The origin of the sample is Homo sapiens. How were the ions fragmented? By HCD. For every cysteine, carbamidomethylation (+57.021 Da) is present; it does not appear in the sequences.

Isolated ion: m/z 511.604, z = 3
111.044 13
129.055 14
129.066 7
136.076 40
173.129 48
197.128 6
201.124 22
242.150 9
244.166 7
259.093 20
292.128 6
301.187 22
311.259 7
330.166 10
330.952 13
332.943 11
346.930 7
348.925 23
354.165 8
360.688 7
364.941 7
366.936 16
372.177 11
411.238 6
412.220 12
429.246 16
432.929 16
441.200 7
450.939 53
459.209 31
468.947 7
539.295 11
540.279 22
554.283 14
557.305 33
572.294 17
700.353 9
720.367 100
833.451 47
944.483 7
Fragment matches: 720.367 = y6 | 173.129 = a2 | 833.451 = y7 | 136.076 = immonium Y | 557.305 = y5 | 459.209 = b4 | 301.187 = y3 | 540.279 = y5-NH3 | 201.124 = b2 | 259.093 = int EE | 572.294 = b5 | 429.246 = y4 | 554.283 = b5-H2O | 412.220 = y4-NH3 | 372.177 = int EEL | 330.166 = b3 | 242.150 = int LQ | 700.353 = b6 | 354.165 = int EEL-H2O | 360.688 = y6++ | 944.483 = y8-NH3 | 244.166 = y2 | 441.200 = b4-H2O | 292.128 = int YQ | 411.238 = y4-H2O
Candidate sequences:
* TVEELQIYQQGPK 99%
Mods: none
Calculated mass: 1531.7882 Da
Bonds covered: 10 of 12
From protein: Nicolin-1 (NICN1, Q9BSH3)
Taxon: Homo sapiens
Precursor neutral mass: 1531.790 Da
Order taken from the database: T1-V2, P12-K13